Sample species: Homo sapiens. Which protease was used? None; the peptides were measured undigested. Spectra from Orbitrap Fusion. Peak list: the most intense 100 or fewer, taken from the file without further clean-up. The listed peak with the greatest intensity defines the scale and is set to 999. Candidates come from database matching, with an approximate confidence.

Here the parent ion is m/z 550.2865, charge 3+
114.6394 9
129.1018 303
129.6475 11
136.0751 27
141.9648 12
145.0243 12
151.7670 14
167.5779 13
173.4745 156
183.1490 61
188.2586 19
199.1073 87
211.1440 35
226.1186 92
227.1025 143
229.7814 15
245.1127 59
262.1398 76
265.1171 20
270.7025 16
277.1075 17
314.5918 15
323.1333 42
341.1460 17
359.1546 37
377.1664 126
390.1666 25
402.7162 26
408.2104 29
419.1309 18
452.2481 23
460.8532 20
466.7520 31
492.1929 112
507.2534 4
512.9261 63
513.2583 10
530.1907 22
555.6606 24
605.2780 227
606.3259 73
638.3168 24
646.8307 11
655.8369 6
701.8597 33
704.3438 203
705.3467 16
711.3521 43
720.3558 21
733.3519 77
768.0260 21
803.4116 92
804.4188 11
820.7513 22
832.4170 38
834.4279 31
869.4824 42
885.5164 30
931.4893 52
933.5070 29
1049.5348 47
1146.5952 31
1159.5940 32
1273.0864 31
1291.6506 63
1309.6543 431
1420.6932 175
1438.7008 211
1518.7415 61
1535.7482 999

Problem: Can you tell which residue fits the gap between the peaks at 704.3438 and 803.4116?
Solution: The two peaks differ by 99.0678; this matches valine (V), residue mass 99.0684.

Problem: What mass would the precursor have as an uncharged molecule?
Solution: 1647.838 Da; that is (m/z − 1.00728) times 3.

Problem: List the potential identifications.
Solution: LPEYGGTKVVLDDKD
Match probability: 0.99
Alternatives: -

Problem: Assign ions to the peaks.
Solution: 136.0751 [immonium Y], 183.1490 [a2], 199.1073 [internal PE-CO], 211.1440 [b2], 227.1025 [internal PE], 245.1127 [y2-NH3], 262.1398 [y2], 359.1546 [y3-H2O], 377.1664 [y3], 390.1666 [internal PEY], 492.1929 [y4], 605.2780 [y5], 704.3438 [y6], 705.3467 [y6 M+1], 711.3521 [y13-NH3++], 803.4116 [y7], 804.4188 [y7 M+1], 1146.5952 [y11], 1291.6506 [y12-H2O], 1309.6543 [y12], 1420.6932 [y13-H2O], 1438.7008 [y13], 1518.7415 [y14-NH3], 1535.7482 [y14]